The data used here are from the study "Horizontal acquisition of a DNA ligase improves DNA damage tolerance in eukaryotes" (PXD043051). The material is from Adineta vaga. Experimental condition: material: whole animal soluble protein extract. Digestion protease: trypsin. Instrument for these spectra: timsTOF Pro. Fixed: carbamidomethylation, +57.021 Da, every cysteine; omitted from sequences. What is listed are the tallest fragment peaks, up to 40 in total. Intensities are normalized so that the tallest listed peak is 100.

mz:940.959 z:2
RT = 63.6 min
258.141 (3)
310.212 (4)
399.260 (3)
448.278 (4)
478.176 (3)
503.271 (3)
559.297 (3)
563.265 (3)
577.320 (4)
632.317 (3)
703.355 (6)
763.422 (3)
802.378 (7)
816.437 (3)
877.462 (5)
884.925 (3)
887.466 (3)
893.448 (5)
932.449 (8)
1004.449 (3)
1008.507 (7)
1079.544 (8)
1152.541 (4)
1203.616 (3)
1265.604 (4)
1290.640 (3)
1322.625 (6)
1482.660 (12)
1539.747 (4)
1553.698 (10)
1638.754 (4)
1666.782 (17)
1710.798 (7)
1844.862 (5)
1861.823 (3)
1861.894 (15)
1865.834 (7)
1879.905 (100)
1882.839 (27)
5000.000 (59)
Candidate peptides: {"LTLACGGEAMNSVESLTK": "99%"}
Chemical formula: C77H133N21O29S2; Monoisotopic mass: 1879.9019 Da; Bonds covered: 11 of 17; Protein match: T-complex protein 1 subunit zeta (EDS130_LOCUS9337, A0A813YZ14); Position in protein: 326-343
Interpreted peaks: b3-H2O 310.212 | b4 399.260 | y4 448.278 | b5 559.297 | y5 577.320 | y7 763.422 | b8 802.378 | y8 877.462 | parent-NH3 2+ 932.449 | b10 1004.449 | y9 1008.507 | y10 1079.544 | y12 1265.604 | y13 1322.625 | y14 1482.660 | y15 1553.698 | y16 1666.782